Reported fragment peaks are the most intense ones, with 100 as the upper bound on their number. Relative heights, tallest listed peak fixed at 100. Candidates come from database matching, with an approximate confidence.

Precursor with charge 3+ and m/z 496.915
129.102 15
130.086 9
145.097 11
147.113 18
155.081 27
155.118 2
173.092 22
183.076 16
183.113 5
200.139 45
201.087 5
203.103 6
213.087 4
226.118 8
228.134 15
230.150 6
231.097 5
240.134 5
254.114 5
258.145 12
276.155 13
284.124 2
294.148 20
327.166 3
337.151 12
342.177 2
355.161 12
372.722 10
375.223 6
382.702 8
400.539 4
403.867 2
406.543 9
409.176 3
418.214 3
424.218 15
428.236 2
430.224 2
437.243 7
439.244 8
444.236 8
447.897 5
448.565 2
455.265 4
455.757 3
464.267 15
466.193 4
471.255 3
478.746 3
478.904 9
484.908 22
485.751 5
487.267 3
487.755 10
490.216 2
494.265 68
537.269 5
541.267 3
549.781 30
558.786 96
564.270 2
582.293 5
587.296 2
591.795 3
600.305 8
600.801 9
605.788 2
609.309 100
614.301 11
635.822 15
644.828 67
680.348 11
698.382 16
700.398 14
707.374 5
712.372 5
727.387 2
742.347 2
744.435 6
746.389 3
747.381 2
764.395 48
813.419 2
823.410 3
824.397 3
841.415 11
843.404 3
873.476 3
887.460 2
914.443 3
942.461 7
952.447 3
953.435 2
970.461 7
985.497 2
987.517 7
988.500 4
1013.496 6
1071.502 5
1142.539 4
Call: EAATENENRVVEK
Confidence in the match: 99%
Also possible: none
Molecular formula: C60H101N19O25
Intensity explained: 55%
Bonds covered: 10 of 12
Source protein: Trigger factor (tig, C0D191)
Location: 282-294
Protein's organism: [Clostridium] asparagiforme
Residues whose order the peaks leave open: N8-V10
Identified fragments: 609.309 is y10(2+); 558.786 is y9(2+); 494.265 is y8(2+); 644.828 is y11(2+); 549.781 is y9-H2O(2+); 173.092 is a2; 147.113 is y1; 183.076 is b2-H2O; 129.102 is y1-H2O; 635.822 is y11-H2O(2+); 276.155 is y2; 355.161 is b4-H2O; 258.145 is y2-H2O; 680.348 is y12(2+); 372.722 is y6(2+); 600.801 is y10-NH3(2+); 406.543 is y10(3+); 130.086 is y1-NH3; 600.305 is y10-H2O(2+); 987.517 is y8; 437.243 is y7(2+); 744.435 is y6; 375.223 is y3; 203.103 is internal TE-CO; 485.751 is y8-NH3(2+); 201.087 is b2; 231.097 is internal TE; 254.114 is b3-H2O; 213.087 is internal TE-H2O; 873.476 is y7; 430.224 is y11(3+); 428.236 is y7-H2O(2+)
Probably mixed in: NLGGIKDM[Oxidation]K [z=2] - 228.134 is b2; 294.148 is y2; 342.177 is b4; 409.176 is y3; 537.269 is y4; 698.382 is b7; 707.374 is y6; 764.395 is y7

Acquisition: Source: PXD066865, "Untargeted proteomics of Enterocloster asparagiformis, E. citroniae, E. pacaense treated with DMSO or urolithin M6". Sample conditions: material: cell lysate; treatment: vehicle (DMSO); time: 4 h. The sample was digested using trypsin. Mass spectrometer: Orbitrap Fusion.